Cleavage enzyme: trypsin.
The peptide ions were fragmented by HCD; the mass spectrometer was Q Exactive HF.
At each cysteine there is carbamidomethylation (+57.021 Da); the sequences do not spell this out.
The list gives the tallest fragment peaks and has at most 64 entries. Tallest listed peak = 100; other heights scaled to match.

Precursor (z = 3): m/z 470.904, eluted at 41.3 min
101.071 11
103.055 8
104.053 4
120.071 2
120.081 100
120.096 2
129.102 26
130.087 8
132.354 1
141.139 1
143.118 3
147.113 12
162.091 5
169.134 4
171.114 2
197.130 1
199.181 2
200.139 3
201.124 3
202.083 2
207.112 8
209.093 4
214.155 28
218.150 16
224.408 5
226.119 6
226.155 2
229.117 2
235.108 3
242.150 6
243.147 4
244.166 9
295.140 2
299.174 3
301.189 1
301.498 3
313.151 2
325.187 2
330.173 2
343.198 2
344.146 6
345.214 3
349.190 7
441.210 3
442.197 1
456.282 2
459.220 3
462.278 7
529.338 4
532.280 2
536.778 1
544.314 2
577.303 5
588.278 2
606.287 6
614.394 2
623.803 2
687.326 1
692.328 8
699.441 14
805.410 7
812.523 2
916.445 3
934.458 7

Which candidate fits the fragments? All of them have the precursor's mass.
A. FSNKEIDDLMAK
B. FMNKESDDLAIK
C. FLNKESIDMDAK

It's A: FSNKEIDDLMAK.

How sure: almost certain, 99%
Ions assigned:
120.081,imm F
129.102,y1-18
218.150,y2
147.113,y1
207.112,a2
130.087,y1-17
692.328,y6
349.190,y3
934.458,y8
462.278,y4
805.410,y7
606.287,b5
344.146,internal IDD
577.303,y5
104.053,imm M
243.147,internal NK
459.220,y8-17^2+
235.108,b2
916.445,y8-18
201.124,y2-17
200.139,y2-18
202.083,internal SN
229.117,internal ID
588.278,b5-18